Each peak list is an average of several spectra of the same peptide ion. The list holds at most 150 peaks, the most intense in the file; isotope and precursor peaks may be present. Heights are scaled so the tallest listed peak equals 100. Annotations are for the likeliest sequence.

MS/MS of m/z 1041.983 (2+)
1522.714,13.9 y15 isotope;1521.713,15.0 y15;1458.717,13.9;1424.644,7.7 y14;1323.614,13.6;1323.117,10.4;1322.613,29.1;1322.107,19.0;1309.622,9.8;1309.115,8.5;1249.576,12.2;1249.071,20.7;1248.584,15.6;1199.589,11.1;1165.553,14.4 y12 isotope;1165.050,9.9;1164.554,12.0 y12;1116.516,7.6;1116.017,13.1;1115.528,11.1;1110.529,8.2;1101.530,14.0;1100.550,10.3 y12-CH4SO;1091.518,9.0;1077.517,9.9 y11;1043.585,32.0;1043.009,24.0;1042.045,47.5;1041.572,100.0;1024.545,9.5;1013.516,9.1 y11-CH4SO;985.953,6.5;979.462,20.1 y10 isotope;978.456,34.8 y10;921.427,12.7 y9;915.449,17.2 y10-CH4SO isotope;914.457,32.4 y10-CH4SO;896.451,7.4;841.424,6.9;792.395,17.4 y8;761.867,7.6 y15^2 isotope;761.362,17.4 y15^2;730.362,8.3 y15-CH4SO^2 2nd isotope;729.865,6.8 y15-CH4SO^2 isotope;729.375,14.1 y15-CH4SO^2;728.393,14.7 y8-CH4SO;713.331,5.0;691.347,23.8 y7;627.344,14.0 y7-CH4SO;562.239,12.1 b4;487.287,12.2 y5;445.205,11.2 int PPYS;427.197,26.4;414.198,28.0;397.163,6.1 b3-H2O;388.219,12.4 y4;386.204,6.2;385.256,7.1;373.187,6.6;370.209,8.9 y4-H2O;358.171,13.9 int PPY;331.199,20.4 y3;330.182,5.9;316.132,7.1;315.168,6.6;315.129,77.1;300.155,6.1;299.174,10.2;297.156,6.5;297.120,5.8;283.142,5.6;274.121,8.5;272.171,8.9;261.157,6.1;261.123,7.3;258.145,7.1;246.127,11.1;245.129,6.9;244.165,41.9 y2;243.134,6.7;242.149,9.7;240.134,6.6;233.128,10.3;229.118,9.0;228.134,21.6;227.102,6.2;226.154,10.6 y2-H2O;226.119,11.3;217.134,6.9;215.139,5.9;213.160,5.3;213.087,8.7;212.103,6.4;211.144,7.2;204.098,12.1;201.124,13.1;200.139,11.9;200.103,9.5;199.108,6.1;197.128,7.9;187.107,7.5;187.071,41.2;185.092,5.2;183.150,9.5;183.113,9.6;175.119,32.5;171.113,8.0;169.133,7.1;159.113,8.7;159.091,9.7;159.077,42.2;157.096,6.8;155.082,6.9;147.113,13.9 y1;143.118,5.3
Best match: HYNFPPYSVGETGM(ox)VGSPK
Probability: 0.99
Formula: C94H135N23O29S
Theoretical neutral mass: 2081.9517 Da
Explained intensity: 31%
Backbone bonds with an ion: 13 of 18
Source protein: Polyribonucleotide nucleotidyltransferase (pnp, P05055)
Species: Escherichia coli
Residues whose order the peaks leave open: H1-F4, P6-Y7, G13-M14

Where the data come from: organism=Escherichia coli. The data were collected using HCD fragmentation.